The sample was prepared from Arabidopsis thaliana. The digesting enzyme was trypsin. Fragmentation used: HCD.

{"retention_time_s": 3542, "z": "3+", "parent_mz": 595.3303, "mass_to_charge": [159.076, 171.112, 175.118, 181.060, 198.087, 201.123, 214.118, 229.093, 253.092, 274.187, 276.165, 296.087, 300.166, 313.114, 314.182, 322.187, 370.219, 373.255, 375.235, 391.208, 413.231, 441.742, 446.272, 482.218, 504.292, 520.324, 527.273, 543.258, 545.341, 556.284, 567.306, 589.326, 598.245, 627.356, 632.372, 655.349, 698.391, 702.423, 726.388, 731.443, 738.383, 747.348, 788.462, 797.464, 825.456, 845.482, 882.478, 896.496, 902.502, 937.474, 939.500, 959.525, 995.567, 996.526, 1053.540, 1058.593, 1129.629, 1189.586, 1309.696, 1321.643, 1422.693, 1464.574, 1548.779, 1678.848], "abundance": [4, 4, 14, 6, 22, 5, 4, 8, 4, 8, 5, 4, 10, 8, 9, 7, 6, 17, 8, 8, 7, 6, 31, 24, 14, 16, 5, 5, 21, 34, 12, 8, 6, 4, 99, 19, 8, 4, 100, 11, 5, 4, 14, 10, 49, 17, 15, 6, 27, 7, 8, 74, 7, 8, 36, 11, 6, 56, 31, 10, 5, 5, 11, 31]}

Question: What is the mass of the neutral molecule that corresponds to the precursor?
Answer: The m/z less the proton mass (1.00728), all multiplied by 3, is 1782.969 Da.

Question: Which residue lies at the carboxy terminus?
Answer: Arginine [R].

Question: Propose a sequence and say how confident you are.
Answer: RVNE[Carbamidomethyl]VAVGGGGVSVAVTR
Match probability: 85%
Also possible: something unlisted (15%)

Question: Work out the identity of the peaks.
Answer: {"726.388": "b6", "632.372": "y6", "959.525": "y11", "825.456": "b7", "1053.540": "b11", "556.284": "b4", "446.272": "y4", "902.502": "y10", "545.341": "y5", "655.349": "b5", "845.482": "y9", "882.478": "b8", "788.462": "y8", "175.118": "y1", "1058.593": "y12", "731.443": "y7", "797.464": "a7", "996.526": "b10", "375.235": "y3", "229.093": "int GGGG", "939.500": "b9", "589.326": "p-H2O 3+", "698.391": "a6", "413.231": "b7 2+", "441.742": "b8 2+", "370.219": "b3", "1129.629": "y13", "527.273": "b11 2+", "276.165": "y2", "201.123": "int VT", "171.112": "int VA", "627.356": "a5", "214.118": "int VN"}

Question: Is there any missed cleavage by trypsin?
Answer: missed=1; after R1.

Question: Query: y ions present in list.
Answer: y1, y2, y3, y4, y5, y6, y7, y8, y9, y10, y11, y12 and y13.

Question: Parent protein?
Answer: Transducin/WD40 repeat-like superfamily protein (TWD40-2, F4KIH8), residues 841 to 858; the same sequence is also encoded elsewhere (other genes: 6).

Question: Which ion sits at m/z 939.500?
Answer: m/z 939.500 represents b9, namely the first 9 residues (RVNEVAVGG), charge 1+.